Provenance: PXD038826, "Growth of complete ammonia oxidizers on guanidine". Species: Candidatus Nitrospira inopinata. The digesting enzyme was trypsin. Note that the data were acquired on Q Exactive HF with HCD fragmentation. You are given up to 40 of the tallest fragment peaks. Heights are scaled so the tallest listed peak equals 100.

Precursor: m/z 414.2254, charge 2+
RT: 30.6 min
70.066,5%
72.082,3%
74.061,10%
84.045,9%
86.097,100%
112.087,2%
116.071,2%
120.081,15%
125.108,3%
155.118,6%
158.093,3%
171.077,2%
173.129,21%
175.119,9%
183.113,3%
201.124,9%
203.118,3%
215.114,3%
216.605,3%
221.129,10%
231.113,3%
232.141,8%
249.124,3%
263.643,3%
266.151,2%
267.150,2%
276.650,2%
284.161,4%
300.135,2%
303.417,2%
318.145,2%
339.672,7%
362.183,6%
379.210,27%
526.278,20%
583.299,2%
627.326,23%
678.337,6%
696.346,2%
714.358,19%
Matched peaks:
175.119 y1 +R
232.141 y2 +G
379.210 y3 +F
526.278 y4 +F
263.643 y4(2+)
627.326 y5 +T
714.358 y6 +S
201.124 b2 +LS
158.093 y1-17
215.114 y2-17
362.183 y3-17
696.346 y6-18
183.113 b2-18
284.161 b3-18
173.129 a2
221.129 internal TF-28
231.113 internal TF-18
249.124 internal TF
74.061 immonium T
86.097 immonium L/I
112.087 immonium R-17
120.081 immonium F
Peptide call: LSTFFGR (confidence 0.99)
Elemental formula: C39H58N10O10; Mass error: +3.0 ppm; From protein: Heat shock protein, Hsp20 family (NITINOP_0609, A0A0S4KQL3); Protein positions: 26-32; Protein's organism: Candidatus Nitrospira